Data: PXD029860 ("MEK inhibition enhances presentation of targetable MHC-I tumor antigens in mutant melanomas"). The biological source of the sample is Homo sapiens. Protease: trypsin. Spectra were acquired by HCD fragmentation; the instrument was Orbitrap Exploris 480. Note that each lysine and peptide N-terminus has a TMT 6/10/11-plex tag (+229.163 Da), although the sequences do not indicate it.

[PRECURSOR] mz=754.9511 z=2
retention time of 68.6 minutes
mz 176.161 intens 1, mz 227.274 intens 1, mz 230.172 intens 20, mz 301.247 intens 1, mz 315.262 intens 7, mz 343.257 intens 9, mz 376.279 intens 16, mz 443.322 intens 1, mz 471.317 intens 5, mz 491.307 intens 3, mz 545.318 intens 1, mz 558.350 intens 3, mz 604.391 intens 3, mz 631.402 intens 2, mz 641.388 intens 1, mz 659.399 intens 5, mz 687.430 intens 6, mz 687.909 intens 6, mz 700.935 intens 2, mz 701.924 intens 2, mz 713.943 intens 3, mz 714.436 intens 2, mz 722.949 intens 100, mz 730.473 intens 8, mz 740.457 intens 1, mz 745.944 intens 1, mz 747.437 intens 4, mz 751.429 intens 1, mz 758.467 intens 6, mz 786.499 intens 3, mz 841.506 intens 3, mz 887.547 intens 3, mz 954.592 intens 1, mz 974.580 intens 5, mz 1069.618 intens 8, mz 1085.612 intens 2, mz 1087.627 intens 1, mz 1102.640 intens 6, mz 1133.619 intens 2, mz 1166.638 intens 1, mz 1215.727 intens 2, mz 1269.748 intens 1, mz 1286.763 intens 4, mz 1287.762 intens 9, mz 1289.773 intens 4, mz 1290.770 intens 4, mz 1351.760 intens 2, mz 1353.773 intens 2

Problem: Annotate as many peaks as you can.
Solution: [(230.172, "whole tag"), (315.262, "a1"), (343.257, "b1"), (376.279, "y1"), (443.322, "a2"), (471.317, "b2"), (491.307, "y2"), (558.350, "b3"), (604.391, "y3"), (631.402, "a4"), (641.388, "b4-H2O"), (659.399, "b4"), (687.430, "y4-CH4SO"), (722.949, "precursor-CH4SO²⁺"), (730.473, "a5"), (740.457, "b5-H2O"), (745.944, "precursor-H2O²⁺"), (751.429, "y4"), (758.467, "b5"), (786.499, "y5-CH4SO"), (841.506, "b6-CH4SO"), (887.547, "y6-CH4SO"), (954.592, "b7-CH4SO"), (974.580, "y7-CH4SO"), (1069.618, "b8-CH4SO"), (1102.640, "y8-CH4SO"), (1133.619, "b8"), (1166.638, "y8")]

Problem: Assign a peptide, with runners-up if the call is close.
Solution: IQSTVM(ox)LDK (99%)